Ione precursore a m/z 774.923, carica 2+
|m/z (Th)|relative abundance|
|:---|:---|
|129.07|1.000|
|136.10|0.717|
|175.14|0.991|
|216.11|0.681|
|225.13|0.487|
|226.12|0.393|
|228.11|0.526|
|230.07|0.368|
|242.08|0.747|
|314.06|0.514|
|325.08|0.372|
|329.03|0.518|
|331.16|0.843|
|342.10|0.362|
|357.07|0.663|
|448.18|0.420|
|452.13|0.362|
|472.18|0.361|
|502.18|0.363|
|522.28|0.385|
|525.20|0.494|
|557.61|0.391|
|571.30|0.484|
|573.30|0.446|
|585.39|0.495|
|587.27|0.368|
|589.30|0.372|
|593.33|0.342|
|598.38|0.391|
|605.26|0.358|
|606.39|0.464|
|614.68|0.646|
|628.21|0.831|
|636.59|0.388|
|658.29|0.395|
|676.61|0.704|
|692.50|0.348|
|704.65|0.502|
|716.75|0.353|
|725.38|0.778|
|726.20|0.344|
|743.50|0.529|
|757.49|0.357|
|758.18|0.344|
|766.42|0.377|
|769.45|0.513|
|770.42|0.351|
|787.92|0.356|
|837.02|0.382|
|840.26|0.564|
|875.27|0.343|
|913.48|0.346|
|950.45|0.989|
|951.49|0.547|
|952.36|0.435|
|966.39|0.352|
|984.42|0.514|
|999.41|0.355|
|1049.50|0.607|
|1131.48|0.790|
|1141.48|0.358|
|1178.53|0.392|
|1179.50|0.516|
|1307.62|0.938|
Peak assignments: y1 +R (175.14), y8 (950.45), y9 +V (1049.50), y10 +E (1178.53), y11 +E (1307.62), b2 +KL (242.08), b2-NH3 (225.13), y8 M+1 (951.49)
Best candidate: KLEEVSSFQNVLR
Probability: 99%
Modified residues: none
Molecular formula: C68H113N19O22
Explained intensity: 18%
Bond coverage: 5 of 12
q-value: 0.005
Protein: Glycosyl transferase, family 2 (Tery_1492, Q115P5)
Taxon: Trichodesmium erythraeum
Measured neutral mass: 1547.831 Da
Residues the ladder does not order: K1-L2, S6-L12

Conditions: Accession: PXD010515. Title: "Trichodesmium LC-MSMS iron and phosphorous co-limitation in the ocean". Organism(s): Trichodesmium erythraeum IMS101. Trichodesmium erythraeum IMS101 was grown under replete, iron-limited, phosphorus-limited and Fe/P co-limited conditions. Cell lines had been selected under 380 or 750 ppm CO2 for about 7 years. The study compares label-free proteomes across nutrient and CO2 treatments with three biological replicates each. The sample: strain: IMS101. Proteins were proteolysed with trypsin. Measured on Orbitrap Fusion. Fragment tolerance: 0.5 m/z.